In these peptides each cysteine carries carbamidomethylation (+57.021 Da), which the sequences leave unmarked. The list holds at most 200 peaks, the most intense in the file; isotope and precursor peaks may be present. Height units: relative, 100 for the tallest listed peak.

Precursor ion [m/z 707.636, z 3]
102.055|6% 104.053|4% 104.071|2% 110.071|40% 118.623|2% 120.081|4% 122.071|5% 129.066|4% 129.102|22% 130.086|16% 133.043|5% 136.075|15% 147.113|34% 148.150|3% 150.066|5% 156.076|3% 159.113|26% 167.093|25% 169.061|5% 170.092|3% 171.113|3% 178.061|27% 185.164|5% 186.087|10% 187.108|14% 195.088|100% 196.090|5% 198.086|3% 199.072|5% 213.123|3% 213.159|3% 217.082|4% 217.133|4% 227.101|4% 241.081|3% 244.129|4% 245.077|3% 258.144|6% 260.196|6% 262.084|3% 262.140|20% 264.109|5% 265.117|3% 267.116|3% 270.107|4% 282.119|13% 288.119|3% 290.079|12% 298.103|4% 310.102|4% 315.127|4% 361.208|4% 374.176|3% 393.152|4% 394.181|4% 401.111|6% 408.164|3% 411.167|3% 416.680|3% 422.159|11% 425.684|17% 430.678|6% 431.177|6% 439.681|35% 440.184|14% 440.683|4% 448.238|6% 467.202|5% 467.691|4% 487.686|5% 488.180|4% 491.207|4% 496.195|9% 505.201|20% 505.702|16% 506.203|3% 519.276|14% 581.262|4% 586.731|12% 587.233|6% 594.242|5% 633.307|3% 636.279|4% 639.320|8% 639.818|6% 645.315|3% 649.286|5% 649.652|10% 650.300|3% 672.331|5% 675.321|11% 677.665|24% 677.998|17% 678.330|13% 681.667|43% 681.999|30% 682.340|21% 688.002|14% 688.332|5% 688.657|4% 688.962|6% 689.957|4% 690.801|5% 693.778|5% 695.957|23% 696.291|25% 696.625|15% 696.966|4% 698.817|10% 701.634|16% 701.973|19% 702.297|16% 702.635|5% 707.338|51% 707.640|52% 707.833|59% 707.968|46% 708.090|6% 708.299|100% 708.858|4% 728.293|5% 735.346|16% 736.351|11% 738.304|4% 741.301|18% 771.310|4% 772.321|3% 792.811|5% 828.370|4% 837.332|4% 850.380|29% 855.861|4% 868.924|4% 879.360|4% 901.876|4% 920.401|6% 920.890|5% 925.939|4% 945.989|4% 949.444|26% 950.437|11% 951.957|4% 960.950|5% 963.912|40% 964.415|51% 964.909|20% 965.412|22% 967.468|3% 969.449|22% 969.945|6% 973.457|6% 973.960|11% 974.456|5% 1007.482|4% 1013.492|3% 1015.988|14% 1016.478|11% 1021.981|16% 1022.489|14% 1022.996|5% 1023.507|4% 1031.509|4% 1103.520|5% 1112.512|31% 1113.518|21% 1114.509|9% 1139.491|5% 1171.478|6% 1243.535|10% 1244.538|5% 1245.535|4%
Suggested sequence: GHSEGICHMYVDSEASVDK (90%)
Monoisotopic mass: 2119.8939 Da
Protein's organism: Homo sapiens
Neutral mass: 2119.886 Da
Order not shown by the fragments: G1-H2, G5-I6, S13-E14
Labelled peaks: 195.09: b2, 707.64: parent+++, 964.42: y17++ 13C, 110.07: Imm-H, 963.91: y17++, 439.68: b8++, 147.11: y1, 1112.51: y10, 850.38: y8, 159.11: int. SV-CO, 949.44: y9, 167.09: a2, 965.41: y17++ 13C3, 129.10: y1-H2O, 1113.52: y10 13C, 964.91: y17++ 13C2, 505.20: b9++, 262.14: y2, 701.97: parent-H2O+++ 13C, 741.30: b7, 425.68: y8++, 701.63: parent-H2O+++, 505.70: b9++ 13C, 735.35: y7, 130.09: y1-NH3, 136.08: Imm-Y, 519.28: y5, 440.18: b8++ 13C, 187.11: int. SV, 282.12: b3, 586.73: b10++, 736.35: y7 13C, 1243.54: y11, 496.20: b9-H2O++, 431.18: int. VDSE, 258.14: int. ASV, 430.68: b8-H2O++, 448.24: y4, 920.40: y16++, 102.06: Imm-E, 587.23: b10++ 13C, 133.04: Imm-C(cam), 728.29: b13-H2O++, 792.81: b14-H2O++, 264.11: b3-H2O, 690.80: y12++, 196.09: b2 13C, 199.07: int. SE-H2O, 1244.54: y11 13C, 693.78: b12++, 837.33: b15++, 440.68: b8++ 13C2, 581.26: b6, 217.08: int. SE, 104.05: Imm-M, 855.86: y15++, 393.15: b4-H2O, 361.21: y3, 1245.54: y11 13C2, 270.11: int. SEA-H2O, 244.13: y2-H2O, 636.28: b11++, 394.18: int. MYV, 506.20: b9++ 13C2, 416.68: y8-H2O++, 411.17: b4, 288.12: int. SEA, 171.11: int. GI

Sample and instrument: Organism: Homo sapiens. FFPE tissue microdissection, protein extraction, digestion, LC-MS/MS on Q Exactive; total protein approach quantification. Sample conditions: material: colorectal tissue, microdissected cells (FFPE); clinical group: adenoma. Frag. method: HCD.